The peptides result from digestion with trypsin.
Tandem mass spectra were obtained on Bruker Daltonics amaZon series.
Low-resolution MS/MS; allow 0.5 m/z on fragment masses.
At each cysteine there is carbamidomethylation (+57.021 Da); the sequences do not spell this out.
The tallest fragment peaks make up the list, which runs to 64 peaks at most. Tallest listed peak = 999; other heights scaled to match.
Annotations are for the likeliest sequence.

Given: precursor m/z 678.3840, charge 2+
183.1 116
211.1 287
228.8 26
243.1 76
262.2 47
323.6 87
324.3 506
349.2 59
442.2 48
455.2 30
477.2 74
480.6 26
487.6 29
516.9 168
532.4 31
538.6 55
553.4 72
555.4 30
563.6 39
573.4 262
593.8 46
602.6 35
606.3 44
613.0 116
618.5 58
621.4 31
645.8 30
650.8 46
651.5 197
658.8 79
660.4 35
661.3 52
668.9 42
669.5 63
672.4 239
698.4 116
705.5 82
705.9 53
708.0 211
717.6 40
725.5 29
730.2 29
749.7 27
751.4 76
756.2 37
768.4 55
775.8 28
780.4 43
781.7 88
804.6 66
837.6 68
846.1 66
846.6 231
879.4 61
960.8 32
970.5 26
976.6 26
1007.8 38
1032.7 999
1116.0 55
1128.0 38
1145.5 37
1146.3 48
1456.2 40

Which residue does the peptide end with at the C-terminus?
R, arginine.

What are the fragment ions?
y2 (262.2), y3 (349.2), y4 (477.2), y5 (606.3), y6 (705.5), y7 (804.6), y9 (1032.7), y9^2+ (516.9), y10^2+ (573.4), b2 (211.1), b3 (324.3), b6 (651.5), b8 (879.4), a2 (183.1), p-18^2+ (669.5)

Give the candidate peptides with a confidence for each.
* PLIPMVVEQSSR [99%]

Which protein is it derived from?
ATP-dependent Clp protease proteolytic subunit (clpP, A0A975GJI2), residues 2 to 13.

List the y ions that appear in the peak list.
y2, y3, y4, y5, y6, y7, y9 and y10.

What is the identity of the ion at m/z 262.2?
The ion at m/z 262.2 is y2, corresponding to the last 2 residues (SR), charge 1+.

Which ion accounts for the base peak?
The ion y9 gives the peak at m/z 1032.7; it corresponds to the last 9 residues (PMVVEQSSR), charge 1+.